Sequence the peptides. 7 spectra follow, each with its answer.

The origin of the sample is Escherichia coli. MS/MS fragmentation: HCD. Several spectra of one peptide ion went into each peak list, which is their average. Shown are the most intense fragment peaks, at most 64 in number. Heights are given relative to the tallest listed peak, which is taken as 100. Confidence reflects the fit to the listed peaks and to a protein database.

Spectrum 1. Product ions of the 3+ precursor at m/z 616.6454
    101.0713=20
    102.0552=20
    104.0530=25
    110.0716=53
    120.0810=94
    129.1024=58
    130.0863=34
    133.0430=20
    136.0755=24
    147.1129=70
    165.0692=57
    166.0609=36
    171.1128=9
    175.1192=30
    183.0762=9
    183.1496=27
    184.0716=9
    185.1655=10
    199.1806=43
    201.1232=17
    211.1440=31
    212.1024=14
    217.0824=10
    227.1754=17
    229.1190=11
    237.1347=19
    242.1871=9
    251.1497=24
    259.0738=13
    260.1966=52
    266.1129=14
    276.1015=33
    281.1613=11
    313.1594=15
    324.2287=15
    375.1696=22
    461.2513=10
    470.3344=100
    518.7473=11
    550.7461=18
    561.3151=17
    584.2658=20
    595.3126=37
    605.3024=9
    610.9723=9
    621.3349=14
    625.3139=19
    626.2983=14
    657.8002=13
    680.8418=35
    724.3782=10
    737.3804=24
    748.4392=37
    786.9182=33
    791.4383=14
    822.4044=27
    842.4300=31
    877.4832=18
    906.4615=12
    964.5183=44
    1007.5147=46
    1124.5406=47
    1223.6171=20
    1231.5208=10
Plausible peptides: {"M[+15.9949]QVLHVC[+57.0215]SEMFPLLK": 0.99}
Molecular formula: C82H134N20O22S3
Fragment annotation:
mz,ion
101.0713,Q immonium
102.0552,E immonium
104.0530,M immonium
110.0716,H immonium
120.0810,F immonium
129.1024,y1-H2O
130.0863,y1-NH3
133.0430,C(cam) immonium
147.1129,y1
183.1496,int. PL-CO
199.1806,int. LL-CO
211.1440,int. PL
212.1024,b2-CH4SO
217.0824,int. SE
227.1754,int. LL
237.1347,int. HV
242.1871,y2-H2O
251.1497,int. LH
259.0738,b2-NH3
260.1966,y2
276.1015,b2
313.1594,b5++
324.2287,int. PLL
375.1696,b3
470.3344,y4
550.7461,b9++
561.3151,b5-CH4SO
595.3126,parent-CH4SO+++
610.9723,parent-NH3+++
625.3139,b5
680.8418,y11++
724.3782,b6
737.3804,y12++
748.4392,y6
786.9182,y13++
877.4832,y7
964.5183,y8
1124.5406,y9
1223.6171,y10
1231.5208,b10

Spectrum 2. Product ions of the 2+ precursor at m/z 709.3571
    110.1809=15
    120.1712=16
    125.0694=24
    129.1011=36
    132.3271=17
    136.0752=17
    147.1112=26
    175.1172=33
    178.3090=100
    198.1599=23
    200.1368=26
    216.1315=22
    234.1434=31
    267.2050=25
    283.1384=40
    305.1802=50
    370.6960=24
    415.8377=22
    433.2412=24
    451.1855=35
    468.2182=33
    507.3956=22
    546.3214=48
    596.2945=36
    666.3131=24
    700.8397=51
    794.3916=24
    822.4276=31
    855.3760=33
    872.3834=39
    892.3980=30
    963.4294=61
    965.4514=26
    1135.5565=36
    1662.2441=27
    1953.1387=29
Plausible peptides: {"PGQGQQFEIQASK": 0.99}
Molecular formula: C61H96N18O21
Fragment annotation:
mz,ion
129.1011,y1-H2O
147.1112,y1
216.1315,y2-H2O
234.1434,y2
283.1384,b3
305.1802,y3
433.2412,y4
451.1855,b5-NH3
468.2182,b5
546.3214,y5
700.8397,parent-NH3++
822.4276,y7
872.3834,b8
1135.5565,y10

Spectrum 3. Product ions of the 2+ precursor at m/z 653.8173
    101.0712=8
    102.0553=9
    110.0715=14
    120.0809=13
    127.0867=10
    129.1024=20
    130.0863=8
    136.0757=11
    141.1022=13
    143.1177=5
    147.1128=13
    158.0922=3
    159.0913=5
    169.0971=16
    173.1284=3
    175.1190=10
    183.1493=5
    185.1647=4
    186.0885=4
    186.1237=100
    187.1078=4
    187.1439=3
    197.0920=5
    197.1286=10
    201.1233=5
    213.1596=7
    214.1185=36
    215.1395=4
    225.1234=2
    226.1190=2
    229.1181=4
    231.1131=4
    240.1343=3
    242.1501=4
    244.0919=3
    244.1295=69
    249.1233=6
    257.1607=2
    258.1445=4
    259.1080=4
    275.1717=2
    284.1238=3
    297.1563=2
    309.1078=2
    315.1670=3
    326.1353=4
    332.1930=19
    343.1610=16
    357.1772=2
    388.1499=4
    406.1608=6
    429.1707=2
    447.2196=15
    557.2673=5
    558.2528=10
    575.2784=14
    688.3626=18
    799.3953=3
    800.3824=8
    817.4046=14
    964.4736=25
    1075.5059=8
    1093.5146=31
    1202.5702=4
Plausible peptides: {"NVEFEIQDGQK": 0.99}
Molecular formula: C56H87N15O21
Fragment annotation:
mz,ion
101.0712,Q immonium
102.0553,E immonium
120.0809,F immonium
129.1024,y1-H2O
130.0863,y1-NH3
147.1128,y1
158.0922,int. GQ-CO
186.0885,int. GQ
186.1237,a2
197.0920,b2-NH3
201.1233,int. VE-CO
214.1185,b2
229.1181,int. VE
242.1501,int. IQ
244.0919,int. QD
257.1607,y2-H2O
258.1445,y2-NH3
275.1717,y2
315.1670,a3
326.1353,b3-NH3
332.1930,y3
343.1610,b3
357.1772,int. IQD
388.1499,int. EFE-H2O
406.1608,int. EFE
429.1707,int. QDGQ
447.2196,y4
557.2673,y5-H2O
558.2528,y5-NH3
575.2784,y5
688.3626,y6
799.3953,y7-H2O
800.3824,y7-NH3
817.4046,y7
964.4736,y8
1075.5059,y9-H2O
1093.5146,y9

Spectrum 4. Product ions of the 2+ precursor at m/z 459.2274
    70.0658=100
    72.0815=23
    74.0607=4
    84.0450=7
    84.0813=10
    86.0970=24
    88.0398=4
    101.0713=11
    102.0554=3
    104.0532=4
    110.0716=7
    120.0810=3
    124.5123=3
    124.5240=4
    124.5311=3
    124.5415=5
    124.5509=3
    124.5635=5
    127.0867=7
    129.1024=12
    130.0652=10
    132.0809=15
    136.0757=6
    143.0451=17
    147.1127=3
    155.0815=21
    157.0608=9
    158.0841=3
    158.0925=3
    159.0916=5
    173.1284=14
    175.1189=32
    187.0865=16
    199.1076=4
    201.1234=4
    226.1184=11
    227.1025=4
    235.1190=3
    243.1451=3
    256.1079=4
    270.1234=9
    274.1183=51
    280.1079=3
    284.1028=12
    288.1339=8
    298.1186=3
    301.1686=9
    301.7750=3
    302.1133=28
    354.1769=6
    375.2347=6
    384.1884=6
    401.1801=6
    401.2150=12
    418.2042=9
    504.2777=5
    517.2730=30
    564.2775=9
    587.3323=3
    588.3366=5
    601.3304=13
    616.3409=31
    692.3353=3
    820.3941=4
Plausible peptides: {"PGAQYPER": 0.95}
Molecular formula: C40H60N12O13
Fragment annotation:
mz,ion
70.0658,P immonium
84.0450,E-H2O immonium
101.0713,Q immonium
102.0554,E immonium
127.0867,a2
136.0757,Y immonium
155.0815,b2
158.0925,y1-NH3
175.1189,y1
226.1184,b3
354.1769,b4
384.1884,y3-NH3
401.2150,y3
564.2775,y4
692.3353,y5
820.3941,y7

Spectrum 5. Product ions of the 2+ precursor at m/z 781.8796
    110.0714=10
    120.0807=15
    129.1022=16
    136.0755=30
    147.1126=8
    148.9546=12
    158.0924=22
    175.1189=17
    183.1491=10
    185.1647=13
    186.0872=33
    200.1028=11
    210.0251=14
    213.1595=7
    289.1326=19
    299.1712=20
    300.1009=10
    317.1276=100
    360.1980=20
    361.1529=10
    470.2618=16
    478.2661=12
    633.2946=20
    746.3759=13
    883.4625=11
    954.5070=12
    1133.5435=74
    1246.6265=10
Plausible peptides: {"NAMLPLENSDSPFK": 0.90}
Molecular formula: C68H107N17O23S
Fragment annotation:
mz,ion
120.0807,F immonium
129.1022,y1-H2O
147.1126,y1
158.0924,a2
186.0872,b2
289.1326,a3
300.1009,b3-NH3
317.1276,b3
478.2661,y4
1133.5435,y10
1246.6265,y11

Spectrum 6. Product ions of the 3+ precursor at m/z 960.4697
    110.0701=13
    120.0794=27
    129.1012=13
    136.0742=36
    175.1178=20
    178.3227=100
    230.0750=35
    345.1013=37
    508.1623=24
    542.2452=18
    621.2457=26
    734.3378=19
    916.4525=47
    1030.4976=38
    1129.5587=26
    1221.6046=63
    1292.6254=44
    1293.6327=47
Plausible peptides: {"NDDYLILDAVNNQVYVNPTN[+0.9840]EVIDK": 0.90}
Molecular formula: C126H195N31O46
Fragment annotation:
mz,ion
129.1012,y1-H2O
136.0742,Y immonium
230.0750,b2
345.1013,b3
508.1623,b4
542.2452,int. PTN[+0.9840]EV
621.2457,b5
916.4525,y8
1030.4976,y9
1129.5587,y10
1292.6254,y11
1293.6327,y11 isotope

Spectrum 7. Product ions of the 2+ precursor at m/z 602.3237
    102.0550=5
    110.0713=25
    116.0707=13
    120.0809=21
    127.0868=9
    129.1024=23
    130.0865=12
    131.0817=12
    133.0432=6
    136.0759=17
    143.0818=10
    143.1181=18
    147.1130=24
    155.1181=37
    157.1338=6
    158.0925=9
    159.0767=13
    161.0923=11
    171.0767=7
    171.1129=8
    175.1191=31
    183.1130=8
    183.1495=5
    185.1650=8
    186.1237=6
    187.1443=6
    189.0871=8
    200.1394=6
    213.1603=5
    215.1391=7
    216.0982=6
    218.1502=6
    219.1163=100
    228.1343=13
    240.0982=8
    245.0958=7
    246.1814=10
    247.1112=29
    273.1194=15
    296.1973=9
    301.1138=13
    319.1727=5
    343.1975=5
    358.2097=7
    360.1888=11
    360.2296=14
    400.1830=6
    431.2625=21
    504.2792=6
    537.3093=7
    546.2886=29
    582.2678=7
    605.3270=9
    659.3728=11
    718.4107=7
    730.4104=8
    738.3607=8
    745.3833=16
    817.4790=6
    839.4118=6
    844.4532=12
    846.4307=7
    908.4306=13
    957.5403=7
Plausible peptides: {"M[+15.9949]VINALN[+0.9840]ANVK": 0.99}
Molecular formula: C51H90N14O17S
Fragment annotation:
mz,ion
129.1024,y1-H2O
130.0865,y1-NH3
147.1130,y1
183.1130,b2-CH4SO
219.1163,a2
246.1814,y2
247.1112,b2
296.1973,b3-CH4SO
301.1138,int. N[+0.9840]AN
343.1975,y3-NH3
400.1830,int. N[+0.9840]ANV
431.2625,y4
546.2886,y5
659.3728,y6
730.4104,y7
957.5403,y9